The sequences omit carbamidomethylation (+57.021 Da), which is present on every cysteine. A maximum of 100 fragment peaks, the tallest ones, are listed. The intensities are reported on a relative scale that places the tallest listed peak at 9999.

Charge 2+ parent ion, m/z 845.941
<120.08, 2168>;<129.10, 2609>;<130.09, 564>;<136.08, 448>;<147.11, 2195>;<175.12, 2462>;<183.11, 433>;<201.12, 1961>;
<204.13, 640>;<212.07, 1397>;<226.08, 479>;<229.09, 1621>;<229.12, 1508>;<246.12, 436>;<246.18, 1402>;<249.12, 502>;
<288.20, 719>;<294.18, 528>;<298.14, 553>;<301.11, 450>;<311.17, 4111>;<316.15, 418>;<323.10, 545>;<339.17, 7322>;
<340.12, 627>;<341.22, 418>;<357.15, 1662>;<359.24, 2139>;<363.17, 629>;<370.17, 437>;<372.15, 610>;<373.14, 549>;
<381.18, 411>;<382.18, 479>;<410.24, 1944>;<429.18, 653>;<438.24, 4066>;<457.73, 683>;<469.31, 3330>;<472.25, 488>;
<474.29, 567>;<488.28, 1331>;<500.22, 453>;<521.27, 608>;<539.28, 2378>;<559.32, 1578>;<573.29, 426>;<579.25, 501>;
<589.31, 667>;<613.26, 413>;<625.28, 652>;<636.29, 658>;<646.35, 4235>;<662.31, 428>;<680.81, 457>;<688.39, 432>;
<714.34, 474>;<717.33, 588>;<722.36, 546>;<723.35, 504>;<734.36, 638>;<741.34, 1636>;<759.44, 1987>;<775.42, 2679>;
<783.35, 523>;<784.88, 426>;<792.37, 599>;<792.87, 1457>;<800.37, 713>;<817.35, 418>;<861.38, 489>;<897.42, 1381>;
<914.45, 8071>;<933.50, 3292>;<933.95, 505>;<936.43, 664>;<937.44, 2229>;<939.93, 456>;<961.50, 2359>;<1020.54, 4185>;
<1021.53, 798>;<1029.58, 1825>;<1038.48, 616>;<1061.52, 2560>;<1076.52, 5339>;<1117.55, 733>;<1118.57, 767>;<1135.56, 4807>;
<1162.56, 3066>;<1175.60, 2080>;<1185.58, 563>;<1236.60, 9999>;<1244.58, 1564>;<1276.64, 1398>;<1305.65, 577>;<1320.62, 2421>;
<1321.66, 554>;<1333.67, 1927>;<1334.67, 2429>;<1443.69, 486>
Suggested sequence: QNIVTDSSSLSAEAIR - 0.90
Modified residues: none
Molecular formula: C69H119N21O28
Calculated mass: 1689.8533 Da
Share of listed intensity explained: 36%
Cleavages seen: 11 of 15
Protein: Spectrin beta chain, non-erythrocytic 1 (SPTBN1, Q01082)
Location: 1549-1564
Neutral mass: 1689.867 Da
Residues the ladder does not order: Q1-V4
Ions assigned: 175.12 = y1 | 226.08 = b2-NH3 | 288.20 = y2 | 298.14 = VTD-H2O internal | 316.15 = VTD internal | 339.17 = b3-NH3 | 359.24 = y3 | 438.24 = b4-NH3 | 488.28 = y4 | 539.28 = b5-NH3 | 559.32 = y5 | 646.35 = y6 | 741.34 = b7-NH3 | 759.44 = y7 | 933.50 = y9 | 1020.54 = y10 | 1117.55 = y11-H2O | 1135.56 = y11 | 1185.58 = b12-H2O | 1236.60 = y12

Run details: The sample was prepared from Homo sapiens. Experimental condition: run type: fraction series; strain: Hep3B; material: cells; health: hepatocellular carcinoma; method: Q Exactive, data-dependent LC-MS/MS; fraction: fraction 1. How were the ions fragmented? By HCD.